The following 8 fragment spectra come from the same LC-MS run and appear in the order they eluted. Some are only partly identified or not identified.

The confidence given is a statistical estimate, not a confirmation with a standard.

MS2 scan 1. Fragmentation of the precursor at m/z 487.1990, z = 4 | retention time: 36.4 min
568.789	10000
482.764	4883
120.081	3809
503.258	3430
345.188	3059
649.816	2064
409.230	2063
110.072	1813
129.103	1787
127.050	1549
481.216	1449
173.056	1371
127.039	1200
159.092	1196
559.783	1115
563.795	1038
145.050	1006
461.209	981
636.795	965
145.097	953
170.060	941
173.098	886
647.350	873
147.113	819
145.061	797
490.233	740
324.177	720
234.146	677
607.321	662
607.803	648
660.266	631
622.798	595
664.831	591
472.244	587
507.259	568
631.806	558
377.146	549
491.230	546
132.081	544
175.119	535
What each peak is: 147.113 y(1) +K | 660.266 y(11) 2+ | 129.103 y(1)-H2O | 110.072 imm. H | 120.081 imm. F
Sequence: NDPYHPDHFNC[Carbamidomethyl]ANC[Carbamidomethyl]GK
Estimated confidence: toss-up, 60%
Other candidates: nothing close

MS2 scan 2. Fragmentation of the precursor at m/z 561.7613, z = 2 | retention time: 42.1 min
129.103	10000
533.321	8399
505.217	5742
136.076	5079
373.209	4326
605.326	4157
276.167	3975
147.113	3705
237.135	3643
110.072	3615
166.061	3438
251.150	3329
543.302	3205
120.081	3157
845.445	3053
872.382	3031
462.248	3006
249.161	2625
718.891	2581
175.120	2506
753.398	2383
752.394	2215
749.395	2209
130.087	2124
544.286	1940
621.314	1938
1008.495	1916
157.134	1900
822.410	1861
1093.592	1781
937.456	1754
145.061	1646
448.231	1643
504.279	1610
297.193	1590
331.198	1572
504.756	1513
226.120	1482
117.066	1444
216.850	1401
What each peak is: 175.120 y(1) +R | 822.410 y(7) | 120.081 imm. F
Sequence: NGEAVQFSDR
Estimated confidence: toss-up, 60%
Other candidates: nothing close

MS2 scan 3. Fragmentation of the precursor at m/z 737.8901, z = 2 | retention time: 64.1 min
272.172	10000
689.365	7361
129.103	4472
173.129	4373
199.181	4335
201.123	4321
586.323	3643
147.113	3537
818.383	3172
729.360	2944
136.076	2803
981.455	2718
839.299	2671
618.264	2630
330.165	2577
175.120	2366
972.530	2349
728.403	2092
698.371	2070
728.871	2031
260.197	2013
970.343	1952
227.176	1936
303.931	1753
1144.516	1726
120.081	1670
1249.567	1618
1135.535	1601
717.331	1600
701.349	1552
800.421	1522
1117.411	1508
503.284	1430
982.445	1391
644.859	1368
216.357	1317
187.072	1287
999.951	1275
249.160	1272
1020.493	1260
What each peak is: 147.113 y(1) +K | 260.197 y(2) +L | 503.284 y(4) +NE | 972.530 y(8) | 644.859 y(11) 2+ +TSK | 187.072 b(2) +DA | 618.264 b(6) | 129.103 y(1)-H2O
Sequence: DATSKDQLINELK
Estimated confidence: very likely, 90%
Other candidates: nothing close
Elemental formula: C62H107N17O24; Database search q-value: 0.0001; Source protein: Golgin subfamily A member 3 (Golga3, P55937); Residues whose order the peaks leave open: D1-A2, T3-K5, Q7-I9, N10-E11

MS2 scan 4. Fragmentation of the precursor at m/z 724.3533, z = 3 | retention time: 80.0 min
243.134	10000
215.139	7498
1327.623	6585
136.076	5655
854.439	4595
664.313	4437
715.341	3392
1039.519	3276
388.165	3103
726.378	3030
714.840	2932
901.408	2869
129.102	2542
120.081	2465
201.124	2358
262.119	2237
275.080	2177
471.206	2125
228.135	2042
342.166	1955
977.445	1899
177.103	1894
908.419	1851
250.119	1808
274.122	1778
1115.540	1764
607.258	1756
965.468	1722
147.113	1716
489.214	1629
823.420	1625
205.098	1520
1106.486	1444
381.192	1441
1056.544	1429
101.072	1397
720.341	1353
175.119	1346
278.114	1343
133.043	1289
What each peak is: 147.113 y(1) +K | 901.408 y(7) | 1115.540 y(9) +TL | 1327.623 y(11) +PD | 664.313 y(11) 2+ | 714.840 y(12) 2+ +T | 908.419 y(15) 2+ +C[Carbamidomethyl]NL | 243.134 b(2) +LE | 129.102 y(1)-H2O | 215.139 a(2) | 228.135 internal-NL | 274.122 internal-IC[Carbamidomethyl] | 275.080 internal-C[Carbamidomethyl]N | 388.165 internal-IC[Carbamidomethyl]N | 489.214 internal-C[Carbamidomethyl]NLT | 133.043 imm. C(cam) | 136.076 imm. Y | 715.341 y(12) 2+ isotope
Sequence: LEIC[Carbamidomethyl]NLTPDTLTC[Carbamidomethyl]DSYKK
Estimated confidence: very likely, 90%
Other candidates: nothing close
Elemental formula: C92H151N23O33S2; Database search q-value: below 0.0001; Residues whose order the peaks leave open: L1-E2, C4-L6, P8-D9, T10-L11, T12-K17

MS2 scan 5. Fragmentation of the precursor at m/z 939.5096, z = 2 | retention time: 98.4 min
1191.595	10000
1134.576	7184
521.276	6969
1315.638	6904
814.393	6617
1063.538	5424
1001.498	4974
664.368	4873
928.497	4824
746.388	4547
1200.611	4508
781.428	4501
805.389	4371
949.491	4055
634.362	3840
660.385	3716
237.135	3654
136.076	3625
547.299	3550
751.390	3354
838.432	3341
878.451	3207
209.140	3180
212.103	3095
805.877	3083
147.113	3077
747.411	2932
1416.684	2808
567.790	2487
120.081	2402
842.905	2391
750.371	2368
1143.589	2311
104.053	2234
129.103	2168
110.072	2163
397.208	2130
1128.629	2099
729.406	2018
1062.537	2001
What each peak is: 147.113 y(1) +K | 746.388 y(8) | 129.103 a(2) | 104.053 imm. M | 110.072 imm. H
Sequence: VGEGEHAILLLPGMLGSGK
Estimated confidence: toss-up, 60%
Other candidates: DIVNGLRSVQTFADKSK (long shot, 10%)
More than one sequence is compatible with the scan.
Looks chimeric with: KKLDDQSEDEALELEGPLIMPGSGSIYSSPGLYSK (4+, m/z 939.22): 397.208 y(3) | 664.368 y(6) | 838.432 y(8) | 1001.498 y(9)

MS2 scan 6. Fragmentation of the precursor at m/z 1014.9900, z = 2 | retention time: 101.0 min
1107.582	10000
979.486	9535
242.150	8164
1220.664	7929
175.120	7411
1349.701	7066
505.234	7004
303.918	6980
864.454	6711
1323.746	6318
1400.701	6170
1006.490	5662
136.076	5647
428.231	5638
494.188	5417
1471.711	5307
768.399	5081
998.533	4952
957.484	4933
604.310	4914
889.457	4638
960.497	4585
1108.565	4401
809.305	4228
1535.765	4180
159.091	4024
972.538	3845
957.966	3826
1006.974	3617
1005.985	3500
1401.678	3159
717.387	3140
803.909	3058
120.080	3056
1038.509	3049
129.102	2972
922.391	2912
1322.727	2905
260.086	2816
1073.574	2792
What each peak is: 175.120 y(1) +R | 505.234 y(4) +SQD | 604.310 y(5) +V | 717.387 y(6) +L | 864.454 y(7) +F | 979.486 y(8) +D | 1107.582 y(9) +K | 1220.664 y(10) +I | 1349.701 y(11) +E | 1535.765 y(12) +W | 768.399 y(12) 2+ | 803.909 y(13) 2+ +A | 957.484 y(16) 2+ +GSY | 260.086 b(3) +DGS | 494.188 b(5) +YA | 809.305 b(7) +WE | 922.391 b(8) +I | 1005.985 parent-H2O 2+ | 1006.490 parent-NH3 2+ | 120.080 imm. F | 136.076 imm. Y | 159.091 imm. W
Sequence: DGSYAWEIKDFLVSQDR
Estimated confidence: near certain, 99%
Other candidates: nothing close
Elemental formula: C91H133N23O30; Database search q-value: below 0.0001; Source protein: LRP chaperone MESD (Mesd, Q9ERE7); Residues whose order the peaks leave open: G2-S3, S14-D16

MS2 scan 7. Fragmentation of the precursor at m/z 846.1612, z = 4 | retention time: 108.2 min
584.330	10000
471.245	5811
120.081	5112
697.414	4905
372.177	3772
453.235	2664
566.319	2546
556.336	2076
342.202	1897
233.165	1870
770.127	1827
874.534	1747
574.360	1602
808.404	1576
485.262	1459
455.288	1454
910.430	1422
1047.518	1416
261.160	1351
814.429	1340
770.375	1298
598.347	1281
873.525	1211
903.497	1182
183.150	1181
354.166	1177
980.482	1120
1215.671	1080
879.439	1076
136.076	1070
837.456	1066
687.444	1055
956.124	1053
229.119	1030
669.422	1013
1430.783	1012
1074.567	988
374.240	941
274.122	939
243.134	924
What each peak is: 910.430 y(8) | 956.124 y(26) 3+ | 120.081 imm. F | 136.076 imm. Y
Sequence: TGFPLSGSSFTPTHAFLATWEHVGAYEEVSR
Estimated confidence: toss-up, 60%
Other candidates: nothing close
Looks chimeric with: IFNTNNLWISLGAVK (2+, m/z 845.47): 261.160 b(2) | 374.240 y(4) | 574.360 y(6) | 687.444 y(7) | 873.525 y(8)

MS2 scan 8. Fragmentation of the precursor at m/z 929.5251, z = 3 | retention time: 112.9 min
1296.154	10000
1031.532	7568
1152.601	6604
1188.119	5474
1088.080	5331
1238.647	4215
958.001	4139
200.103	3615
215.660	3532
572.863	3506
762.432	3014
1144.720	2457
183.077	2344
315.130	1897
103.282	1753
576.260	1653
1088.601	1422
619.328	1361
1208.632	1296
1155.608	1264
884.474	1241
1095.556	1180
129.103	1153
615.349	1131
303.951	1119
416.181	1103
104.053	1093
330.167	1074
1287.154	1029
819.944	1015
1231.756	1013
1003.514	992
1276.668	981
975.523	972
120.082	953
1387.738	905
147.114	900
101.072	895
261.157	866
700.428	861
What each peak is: 1144.720 y(10) | 572.863 y(10) 2+ | 1231.756 y(11) +S | 700.428 y(13) 2+ +PA | 975.523 b(9) | 1088.601 b(10) +I | 1387.738 b(13) +NAN
Sequence: DYGALKDIVINANPASPPLSLLVLHR
Estimated confidence: toss-up, 60%
Other candidates: nothing close

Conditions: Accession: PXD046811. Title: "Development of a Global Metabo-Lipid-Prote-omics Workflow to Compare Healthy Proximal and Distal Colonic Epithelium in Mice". Organism of origin: Mus musculus. Experimental condition: genotype: wild type; health: healthy. Protein digestion was performed with trypsin. Instrument: Q Exactive HF-X (fragmentation by HCD).